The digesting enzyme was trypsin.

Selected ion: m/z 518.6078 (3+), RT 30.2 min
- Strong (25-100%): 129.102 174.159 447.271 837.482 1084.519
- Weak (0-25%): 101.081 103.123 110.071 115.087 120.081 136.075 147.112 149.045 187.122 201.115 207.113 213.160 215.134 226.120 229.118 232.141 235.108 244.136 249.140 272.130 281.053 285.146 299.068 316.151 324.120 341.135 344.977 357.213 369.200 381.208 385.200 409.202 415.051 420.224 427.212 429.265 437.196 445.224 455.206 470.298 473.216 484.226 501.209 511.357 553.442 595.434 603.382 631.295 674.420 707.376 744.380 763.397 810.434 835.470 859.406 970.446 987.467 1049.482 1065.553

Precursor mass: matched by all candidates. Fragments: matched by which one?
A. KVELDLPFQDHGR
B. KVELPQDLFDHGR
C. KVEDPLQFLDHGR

B, KVELPQDLFDHGR. Ion matches (b and y): 6 for A, 12 for B and 7 for C.

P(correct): 99%
Fragment matches: 232.141 y2 | 369.200 y3 | 484.226 y4 | 631.295 y5 | 316.151 y5(2+) | 744.380 y6 | 859.406 y7 | 987.467 y8 | 1084.519 y9 | 357.213 b3 | 470.298 b4 | 810.434 b7 | 970.446 y8-NH3 | 110.071 imm H | 120.081 imm F